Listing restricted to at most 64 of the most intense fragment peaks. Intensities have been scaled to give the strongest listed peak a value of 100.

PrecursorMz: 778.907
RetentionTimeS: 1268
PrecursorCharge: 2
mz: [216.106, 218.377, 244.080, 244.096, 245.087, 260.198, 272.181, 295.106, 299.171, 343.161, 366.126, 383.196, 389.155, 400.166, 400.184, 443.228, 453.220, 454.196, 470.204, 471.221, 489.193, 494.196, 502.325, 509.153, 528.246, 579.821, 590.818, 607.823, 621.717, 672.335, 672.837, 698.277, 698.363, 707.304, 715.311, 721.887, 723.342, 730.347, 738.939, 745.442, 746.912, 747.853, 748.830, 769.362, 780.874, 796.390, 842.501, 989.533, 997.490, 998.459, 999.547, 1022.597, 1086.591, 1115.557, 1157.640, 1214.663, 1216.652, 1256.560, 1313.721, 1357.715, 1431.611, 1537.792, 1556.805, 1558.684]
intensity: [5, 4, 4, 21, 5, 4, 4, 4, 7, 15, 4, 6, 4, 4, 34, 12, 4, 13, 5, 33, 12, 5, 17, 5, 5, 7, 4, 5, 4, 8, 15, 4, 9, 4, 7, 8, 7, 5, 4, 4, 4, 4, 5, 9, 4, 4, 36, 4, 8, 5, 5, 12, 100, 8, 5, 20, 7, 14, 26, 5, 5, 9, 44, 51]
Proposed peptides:
  NEVGAPM(ox)PGSVIEIK (99%)
PTMs: oxidation on M7; Elemental formula: C67H113N17O23S; Share of listed intensity explained: 59%; Backbone bonds with an ion: 10 of 14; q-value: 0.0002; Order taken from the database: G9-V11, I12-E13, I14-K15
Marked peaks: y10 = 1086.591 | parent = 1556.805 | y8 = 842.501 | b4 = 400.184 | b5 = 471.221 | y13 = 1313.721 | b2 = 244.096 | y12 = 1214.663 | y4 = 502.325 | b3 = 343.161 | b5-NH3 = 454.196 | a5 = 443.228 | y10-CH4SO = 1022.597 | y14++ = 721.887 | b7 = 715.311 | y12++ = 607.823 | y11 = 1157.640 | parent-CH4SO++ = 746.912 | y7 = 745.442 | y9 = 989.533 | b7-NH3 = 698.277 | y2 = 260.198

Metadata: Protein cleavage by trypsin. Spectra from timsTOF Pro.